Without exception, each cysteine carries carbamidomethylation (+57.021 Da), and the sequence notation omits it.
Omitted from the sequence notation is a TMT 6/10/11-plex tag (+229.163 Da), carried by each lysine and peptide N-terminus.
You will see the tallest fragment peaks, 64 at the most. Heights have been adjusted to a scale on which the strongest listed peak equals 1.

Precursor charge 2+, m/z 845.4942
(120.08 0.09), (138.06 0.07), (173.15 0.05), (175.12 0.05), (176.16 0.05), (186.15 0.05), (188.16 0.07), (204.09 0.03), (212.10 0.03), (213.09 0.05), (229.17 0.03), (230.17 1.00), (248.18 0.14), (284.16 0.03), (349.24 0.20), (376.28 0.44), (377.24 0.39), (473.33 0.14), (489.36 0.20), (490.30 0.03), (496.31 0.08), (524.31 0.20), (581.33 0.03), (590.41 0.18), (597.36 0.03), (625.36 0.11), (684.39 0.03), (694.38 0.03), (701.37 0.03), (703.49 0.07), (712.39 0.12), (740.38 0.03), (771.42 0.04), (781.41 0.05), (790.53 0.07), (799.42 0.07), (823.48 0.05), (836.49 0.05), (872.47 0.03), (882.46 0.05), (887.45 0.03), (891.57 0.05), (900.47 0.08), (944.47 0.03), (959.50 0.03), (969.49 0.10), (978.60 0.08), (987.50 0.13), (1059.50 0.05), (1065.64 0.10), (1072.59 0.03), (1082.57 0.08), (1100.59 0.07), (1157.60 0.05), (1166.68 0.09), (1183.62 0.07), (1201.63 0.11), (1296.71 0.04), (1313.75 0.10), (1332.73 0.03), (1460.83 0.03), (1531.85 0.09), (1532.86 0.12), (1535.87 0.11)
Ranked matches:
- FFTSSTSLTLK - confident, 99%
Mods: only the fixed ones
Calculated monoisotopic mass: 1688.9755 Da
Intensity explained: 76%
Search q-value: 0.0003
Species: Homo sapiens
Neutral mass: 1688.974 Da
Residues the ladder does not order: none
Peak assignments: 376.28 (y1), 489.36 (y2), 590.41 (y3), 703.49 (y4), 790.53 (y5), 891.57 (y6), 978.60 (y7), 1065.64 (y8), 1166.68 (y9), 1313.75 (y10), 377.24 (b1), 524.31 (b2), 625.36 (b3), 712.39 (b4), 799.42 (b5), 900.47 (b6), 987.50 (b7), 1100.59 (b8), 1201.63 (b9), 694.38 (b4-H2O), 781.41 (b5-H2O), 882.46 (b6-H2O), 969.49 (b7-H2O), 1082.57 (b8-H2O), 1183.62 (b9-H2O), 1296.71 (b10-H2O), 349.24 (a1), 496.31 (a2), 597.36 (a3), 684.39 (a4), 771.42 (a5), 872.47 (a6), 959.50 (a7), 1072.59 (a8), 836.49 (p-H2O(2+)), 120.08 (immonium F), 230.17 (cleaved tag)

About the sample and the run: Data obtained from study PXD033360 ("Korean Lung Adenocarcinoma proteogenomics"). The sample was sourced from Homo sapiens. Recorded for this sample: material: lung tissue; clinical group: never-smoker lung adenocarcinoma without EGFR or ALK alteration; extract: tryptic peptides, high-pH reversed-phase fraction, global proteome; fraction: 6. enzyme=trypsin. Tandem mass spectra were obtained on Q Exactive by means of HCD fragmentation.